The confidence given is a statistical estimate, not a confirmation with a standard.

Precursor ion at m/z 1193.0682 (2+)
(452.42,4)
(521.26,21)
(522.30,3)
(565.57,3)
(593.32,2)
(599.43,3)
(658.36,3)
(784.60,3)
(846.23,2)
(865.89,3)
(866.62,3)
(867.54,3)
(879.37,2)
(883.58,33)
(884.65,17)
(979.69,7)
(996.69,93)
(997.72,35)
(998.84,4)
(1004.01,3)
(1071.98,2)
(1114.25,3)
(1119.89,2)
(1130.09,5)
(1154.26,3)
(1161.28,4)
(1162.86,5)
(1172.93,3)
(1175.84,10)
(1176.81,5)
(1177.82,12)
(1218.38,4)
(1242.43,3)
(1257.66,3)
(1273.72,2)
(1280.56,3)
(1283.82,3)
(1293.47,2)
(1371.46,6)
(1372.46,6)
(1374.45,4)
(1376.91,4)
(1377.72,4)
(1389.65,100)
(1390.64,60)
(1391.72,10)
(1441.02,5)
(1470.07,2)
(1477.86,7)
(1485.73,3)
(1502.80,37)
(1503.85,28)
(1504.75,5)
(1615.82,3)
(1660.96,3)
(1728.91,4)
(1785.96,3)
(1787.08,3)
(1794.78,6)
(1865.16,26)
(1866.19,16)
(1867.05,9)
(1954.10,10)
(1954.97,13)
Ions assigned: 521.26 y4, 1389.65 y13, 1502.80 y14 +I, 1615.82 y15 +I, 1728.91 y16 +L, 1785.96 y17 +G, 1954.10 y19 +PA, 883.58 b9, 996.69 b10 +I, 1376.91 b14, 1477.86 b15 +T, 1865.16 b19, 1485.73 y14-NH3, 866.62 b9-NH3, 979.69 b10-NH3, 522.30 y4 isotope, 884.65 b9 isotope, 997.72 b10 isotope, 1377.72 b14 isotope, 1390.64 y13 isotope, 1503.85 y14 isotope, 1787.08 y17 isotope, 1866.19 b19 isotope, 1954.97 y19 isotope
Ranking:
- FGQVPAGLIIPDPATNDSAPM(ox)EE (confidence 0.90)
PTMs: oxidation on M21
Molecular formula: C104H161N25O37S
Calculated mass: 2384.1206 Da
Matched intensity: 76%
Neutral mass: 2384.122 Da
Residues whose order the peaks leave open: F1-V4, P5-A6, P11-A14, N16-A19, P20-E23

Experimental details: Species: Arabidopsis thaliana. The sample was digested using trypsin. Mass spectrometer: LTQ Orbitrap Velos. Fragment m/z values are accurate only to about 0.5.